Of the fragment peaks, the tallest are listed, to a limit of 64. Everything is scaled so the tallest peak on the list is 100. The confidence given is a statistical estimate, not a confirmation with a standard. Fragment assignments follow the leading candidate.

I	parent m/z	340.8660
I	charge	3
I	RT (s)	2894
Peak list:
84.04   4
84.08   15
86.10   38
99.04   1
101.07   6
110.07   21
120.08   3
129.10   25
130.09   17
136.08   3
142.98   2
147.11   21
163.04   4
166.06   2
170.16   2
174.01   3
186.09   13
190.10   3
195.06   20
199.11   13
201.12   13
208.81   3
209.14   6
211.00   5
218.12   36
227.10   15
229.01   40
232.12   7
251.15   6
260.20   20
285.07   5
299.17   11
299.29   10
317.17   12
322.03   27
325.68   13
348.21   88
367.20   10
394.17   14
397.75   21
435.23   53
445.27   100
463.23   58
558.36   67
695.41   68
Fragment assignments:
445.27 y4
348.21 y6²⁺
558.36 y5
463.23 b4
435.23 a4
86.10 imm(L/I)
129.10 y1-H2O
397.75 y7²⁺
147.11 y1
110.07 imm(H)
260.20 y2
130.09 y1-NH3
84.08 imm(K-NH3)
227.10 b2
199.11 a2
186.09 internal-GQ
317.17 b6²⁺
299.17 internal-LGQ
232.12 b4²⁺
101.07 imm(Q)
251.15 internal-HL
84.04 imm(E-H2O)
Best candidate: PEVHLGQLK
Match probability: 99%
Alternative assignments: nothing close
Molecular formula: C46H77N13O13; Calculated monoisotopic mass: 1019.5764 Da; Share of listed intensity explained: 68%; Bond coverage: 7 of 8; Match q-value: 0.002; Precursor neutral mass: 1019.576 Da; Order taken from the database: P1-E2

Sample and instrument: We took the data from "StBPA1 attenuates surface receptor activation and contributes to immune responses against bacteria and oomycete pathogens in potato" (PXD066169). The sample is from Solanum tuberosum. The sample: material: recombinant protein (GST-StBPA) in vitro kinase reaction; treatment: MBP-StBAK1 kinase domain. Protease: trypsin. Instrument | Q Exactive.